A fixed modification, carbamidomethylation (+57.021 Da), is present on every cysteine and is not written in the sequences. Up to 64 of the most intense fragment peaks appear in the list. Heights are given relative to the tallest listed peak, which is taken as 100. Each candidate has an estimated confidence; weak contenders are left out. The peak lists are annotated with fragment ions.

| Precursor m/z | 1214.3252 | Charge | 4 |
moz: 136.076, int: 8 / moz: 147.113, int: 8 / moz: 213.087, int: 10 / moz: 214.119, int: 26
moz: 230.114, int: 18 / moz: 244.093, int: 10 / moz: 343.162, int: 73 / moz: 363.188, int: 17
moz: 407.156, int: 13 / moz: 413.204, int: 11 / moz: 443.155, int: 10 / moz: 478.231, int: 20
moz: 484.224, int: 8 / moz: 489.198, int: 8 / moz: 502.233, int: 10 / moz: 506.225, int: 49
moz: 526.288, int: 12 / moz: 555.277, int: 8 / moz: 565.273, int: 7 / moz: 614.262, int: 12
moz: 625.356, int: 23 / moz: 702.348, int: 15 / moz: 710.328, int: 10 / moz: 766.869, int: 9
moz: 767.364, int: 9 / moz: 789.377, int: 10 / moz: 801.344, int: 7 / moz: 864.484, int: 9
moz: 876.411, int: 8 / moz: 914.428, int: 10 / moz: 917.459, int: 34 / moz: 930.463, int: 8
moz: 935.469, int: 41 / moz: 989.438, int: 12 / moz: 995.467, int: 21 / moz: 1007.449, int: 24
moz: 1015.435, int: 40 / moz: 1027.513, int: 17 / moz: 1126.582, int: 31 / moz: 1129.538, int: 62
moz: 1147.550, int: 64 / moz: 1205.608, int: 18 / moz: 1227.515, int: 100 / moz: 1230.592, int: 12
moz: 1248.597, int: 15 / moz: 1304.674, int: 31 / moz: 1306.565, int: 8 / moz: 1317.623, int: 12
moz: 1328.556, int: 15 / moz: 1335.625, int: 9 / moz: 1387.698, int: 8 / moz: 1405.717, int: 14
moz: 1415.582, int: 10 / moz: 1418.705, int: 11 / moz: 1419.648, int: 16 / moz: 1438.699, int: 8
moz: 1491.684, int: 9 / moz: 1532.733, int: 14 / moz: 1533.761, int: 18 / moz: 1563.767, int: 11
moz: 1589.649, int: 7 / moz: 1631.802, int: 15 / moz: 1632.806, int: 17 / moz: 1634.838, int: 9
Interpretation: unidentified
Measured neutral mass: 4853.272 Da

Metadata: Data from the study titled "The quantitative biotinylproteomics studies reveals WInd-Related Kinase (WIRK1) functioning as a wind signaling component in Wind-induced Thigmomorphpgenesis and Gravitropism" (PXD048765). The sample is from Arabidopsis thaliana. Conditions of this sample: material: aerial parts; treatment: wind 4 m/s for 5 min; genotype: MKK1-TurboID transgenic. Measurements were performed with Orbitrap Fusion Lumos as the instrument.